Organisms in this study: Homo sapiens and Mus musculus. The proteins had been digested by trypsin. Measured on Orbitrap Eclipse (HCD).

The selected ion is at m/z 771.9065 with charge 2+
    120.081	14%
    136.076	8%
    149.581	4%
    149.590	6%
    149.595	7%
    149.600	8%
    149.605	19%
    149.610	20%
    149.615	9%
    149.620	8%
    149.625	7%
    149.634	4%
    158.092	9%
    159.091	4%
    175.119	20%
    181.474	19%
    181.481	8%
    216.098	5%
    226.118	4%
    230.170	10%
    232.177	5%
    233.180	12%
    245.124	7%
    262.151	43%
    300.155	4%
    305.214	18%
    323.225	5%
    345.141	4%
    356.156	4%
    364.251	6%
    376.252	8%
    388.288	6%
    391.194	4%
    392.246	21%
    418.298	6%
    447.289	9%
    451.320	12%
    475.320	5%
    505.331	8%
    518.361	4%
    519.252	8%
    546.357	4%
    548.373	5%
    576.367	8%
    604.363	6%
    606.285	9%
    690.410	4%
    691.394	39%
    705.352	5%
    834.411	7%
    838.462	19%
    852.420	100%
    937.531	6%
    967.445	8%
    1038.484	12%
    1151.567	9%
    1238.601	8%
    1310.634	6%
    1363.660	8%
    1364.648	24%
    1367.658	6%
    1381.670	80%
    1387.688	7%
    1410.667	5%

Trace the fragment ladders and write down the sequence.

Precursor m/z 771.9065, charge 2+, neutral mass 1541.798 Da.

y series, reading in from the C-terminus, initial value water plus a proton (19.018):
y1 175.119: +156.101 = R
y2 262.151: +87.032 = S
y3 391.194: +129.043 = E
y(n) 519.252: +128.058 = a gap consistent with Q, or A + G
y(n) 606.285: +87.033 = S
y(n) 705.352: +99.067 = V
y(n) 852.420: +147.068 = F
y(n) 967.445: +115.025 = D
y(n) 1038.484: +71.039 = A
y(n) 1151.567: +113.083 = L/I
Whole peptide (MH+) minus the last y ion: 391.24 = S with the terminal +304.21

b series, read from the N-terminus, beginning at a proton (1.007):
b1 392.246: +391.239 = S with the terminal +304.21
b2 505.331: +113.085 = L/I
b3 576.367: +71.036 = A
b4 691.394: +115.027 = D
b5 838.462: +147.068 = F
b6 937.531: +99.069 = V

These steps get as far as (+304.21)-SLADFVS[128.058 Da]ESR, leaving the gaps open. L stands for leucine or isoleucine, which have the same mass.

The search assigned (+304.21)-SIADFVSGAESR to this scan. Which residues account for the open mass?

128.058: GA, 128.059 by calculation
Whole peptide: calculated 1541.801 Da, measured 1541.798.

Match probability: 0.99
Annotated peaks: 120.08: imm(F) | 158.09: y_1-NH3 | 175.12: y_1 | 216.10: internal SGA | 245.12: y_2-NH3 | 262.15: y_2 | 300.16: internal IAD | 305.21: whole tag | 345.14: internal SGAE | 364.25: a_1 | 391.19: y_3 | 392.25: b_1 | 505.33: b_2 | 519.25: y_5 | 548.37: a_3 | 576.37: b_3 | 606.29: y_6 | 691.39: b_4 | 705.35: y_7 | 834.41: y_8-H2O | 838.46: b_5 | 852.42: y_8 | 937.53: b_6 | 967.45: y_9 | 1038.48: y_10 | 1151.57: y_11